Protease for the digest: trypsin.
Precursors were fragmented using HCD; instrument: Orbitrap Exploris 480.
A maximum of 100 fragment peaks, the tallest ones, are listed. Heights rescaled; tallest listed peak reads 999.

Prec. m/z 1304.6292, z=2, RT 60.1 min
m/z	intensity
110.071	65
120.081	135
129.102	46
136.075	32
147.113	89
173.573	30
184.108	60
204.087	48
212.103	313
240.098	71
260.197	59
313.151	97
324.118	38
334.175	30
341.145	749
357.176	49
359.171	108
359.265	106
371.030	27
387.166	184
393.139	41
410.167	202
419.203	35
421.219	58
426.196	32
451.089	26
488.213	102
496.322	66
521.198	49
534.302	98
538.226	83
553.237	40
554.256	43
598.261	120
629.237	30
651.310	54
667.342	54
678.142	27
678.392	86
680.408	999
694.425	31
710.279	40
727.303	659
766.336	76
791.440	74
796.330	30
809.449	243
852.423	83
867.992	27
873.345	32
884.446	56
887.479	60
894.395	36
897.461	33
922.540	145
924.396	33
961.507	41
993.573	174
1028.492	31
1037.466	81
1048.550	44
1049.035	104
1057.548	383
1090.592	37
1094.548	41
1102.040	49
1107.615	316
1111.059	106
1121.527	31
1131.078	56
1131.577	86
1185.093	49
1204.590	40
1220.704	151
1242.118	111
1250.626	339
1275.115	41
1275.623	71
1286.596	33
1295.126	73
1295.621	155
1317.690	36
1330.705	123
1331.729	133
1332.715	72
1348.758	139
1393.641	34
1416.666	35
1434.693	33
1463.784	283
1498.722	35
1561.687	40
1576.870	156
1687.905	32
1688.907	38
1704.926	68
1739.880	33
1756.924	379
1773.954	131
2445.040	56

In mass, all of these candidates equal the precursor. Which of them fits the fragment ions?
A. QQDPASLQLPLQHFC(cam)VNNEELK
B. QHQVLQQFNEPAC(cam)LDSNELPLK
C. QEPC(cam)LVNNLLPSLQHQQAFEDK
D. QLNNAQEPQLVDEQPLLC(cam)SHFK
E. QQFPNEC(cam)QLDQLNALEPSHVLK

E. In terms of matched b and y ions, the counts are 2 for A, 2 for B, 2 for C, 1 for D and 14 for E.

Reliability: very likely, 90%
Assigned peaks:
147.113  y1
260.197  y2
359.265  y3
496.322  y4
680.408  y6
809.449  y7
922.540  y8
993.573  y9
1107.615  y10
1220.704  y11
1348.758  y12
1463.784  y13
1576.870  y14
1704.926  y15
129.102  y1-18
791.440  y7-18
1090.592  y10-17
1331.729  y12-17
1687.905  y15-17
1094.548  y19-17(2+)
240.098  b2-17
387.166  b3-17
598.261  b5-17
727.303  b6-17
184.108  internal-PN-28
212.103  internal-PN
341.145  internal-PNE
357.176  internal-QLD
359.171  internal-FPN
421.219  internal-PSHV
488.213  internal-FPNE
534.302  internal-PSHVL
629.237  internal-PNEC(cam)Q
110.071  H immonium
120.081  F immonium
1688.907  y15-17+i